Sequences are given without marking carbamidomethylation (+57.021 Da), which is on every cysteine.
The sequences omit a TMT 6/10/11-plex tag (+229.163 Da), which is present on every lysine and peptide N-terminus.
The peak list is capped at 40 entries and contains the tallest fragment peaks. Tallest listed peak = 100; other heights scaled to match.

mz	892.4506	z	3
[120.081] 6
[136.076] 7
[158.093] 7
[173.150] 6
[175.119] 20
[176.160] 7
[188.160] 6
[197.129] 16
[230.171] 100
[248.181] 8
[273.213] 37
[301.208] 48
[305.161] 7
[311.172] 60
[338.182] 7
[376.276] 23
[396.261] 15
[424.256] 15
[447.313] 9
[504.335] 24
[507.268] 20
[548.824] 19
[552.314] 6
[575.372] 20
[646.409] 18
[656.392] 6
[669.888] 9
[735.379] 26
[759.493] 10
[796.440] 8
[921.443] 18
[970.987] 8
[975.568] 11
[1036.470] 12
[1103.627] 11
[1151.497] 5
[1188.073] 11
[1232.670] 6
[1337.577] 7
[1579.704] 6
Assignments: 175.119 y1; 507.268 y4; 735.379 y6; 921.443 y8; 1036.470 y9; 1151.497 y10; 1337.577 y11; 1579.704 y13; 1188.073 y18(2+); 301.208 b1; 548.824 b6(2+); 669.888 b8(2+); 970.987 b13(2+); 158.093 y1-NH3; 305.161 y2-NH3; 273.213 a1; 796.440 int. PPEKD; 120.081 imm F; 230.171 whole tag
Candidates, best first:
#1 APPEKDLEWDDADVEGQFR: 0.99
Monoisotopic mass: 2674.3281 Da | Error: +0.7 ppm | Order not shown by the fragments: P2-D6, L7-E8, A12-D13, V14-E15, G16-F18

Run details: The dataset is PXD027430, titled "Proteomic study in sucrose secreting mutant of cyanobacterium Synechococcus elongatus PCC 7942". In terms of species, the sample is from Synechococcus elongatus PCC 7942 = FACHB-805. The sample: strain: PCC 7942. Peptides were generated by digestion with trypsin. Which instrument? Q Exactive HF.